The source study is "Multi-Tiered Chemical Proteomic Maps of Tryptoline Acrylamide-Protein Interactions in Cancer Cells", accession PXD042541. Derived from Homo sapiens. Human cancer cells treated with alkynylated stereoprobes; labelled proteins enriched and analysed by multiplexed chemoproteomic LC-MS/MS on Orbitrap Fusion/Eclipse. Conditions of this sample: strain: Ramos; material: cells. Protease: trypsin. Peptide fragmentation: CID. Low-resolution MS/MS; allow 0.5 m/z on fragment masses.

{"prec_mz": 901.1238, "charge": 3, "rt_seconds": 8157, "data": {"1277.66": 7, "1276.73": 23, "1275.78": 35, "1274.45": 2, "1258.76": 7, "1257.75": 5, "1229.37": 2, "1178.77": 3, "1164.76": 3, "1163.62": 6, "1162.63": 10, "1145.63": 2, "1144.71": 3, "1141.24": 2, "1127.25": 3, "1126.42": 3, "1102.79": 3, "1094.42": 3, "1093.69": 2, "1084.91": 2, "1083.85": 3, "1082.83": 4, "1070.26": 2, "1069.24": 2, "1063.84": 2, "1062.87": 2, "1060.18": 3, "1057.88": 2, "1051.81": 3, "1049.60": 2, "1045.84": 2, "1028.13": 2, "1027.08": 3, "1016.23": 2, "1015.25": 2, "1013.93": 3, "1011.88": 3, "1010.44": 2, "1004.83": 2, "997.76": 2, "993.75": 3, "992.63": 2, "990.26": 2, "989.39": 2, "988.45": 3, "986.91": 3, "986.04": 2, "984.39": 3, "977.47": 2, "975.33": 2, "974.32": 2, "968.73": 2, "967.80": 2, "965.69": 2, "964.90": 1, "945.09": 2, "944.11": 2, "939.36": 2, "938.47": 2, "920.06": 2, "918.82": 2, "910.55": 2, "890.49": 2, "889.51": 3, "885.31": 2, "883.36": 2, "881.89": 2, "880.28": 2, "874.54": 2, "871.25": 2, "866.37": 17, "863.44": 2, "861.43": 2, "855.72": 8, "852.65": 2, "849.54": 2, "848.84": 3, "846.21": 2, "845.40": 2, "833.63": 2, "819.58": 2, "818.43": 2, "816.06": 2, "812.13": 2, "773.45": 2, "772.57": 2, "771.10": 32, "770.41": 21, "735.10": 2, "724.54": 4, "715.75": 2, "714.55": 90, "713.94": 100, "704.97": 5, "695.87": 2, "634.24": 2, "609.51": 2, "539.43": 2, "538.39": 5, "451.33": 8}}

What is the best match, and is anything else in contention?
1. SSLSC(cam)SLQEGLIPGSQFWDASK(tmtpro), probability 0.99

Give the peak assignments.
m/z 451.33: y1
m/z 538.39: y2
m/z 539.43: y2 isotope
m/z 609.51: y3
m/z 713.94: y10^2+
m/z 724.54: y4
m/z 770.41: y11^2+
m/z 855.72: y13^2+
m/z 863.44: b8
m/z 992.63: b9
m/z 1162.63: b11
m/z 1163.62: b11 isotope
m/z 1275.78: b12
m/z 1276.73: b12 isotope

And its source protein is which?
DNA mismatch repair protein Msh6 (MSH6, P52701), residues 611 to 632.

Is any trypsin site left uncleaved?
No.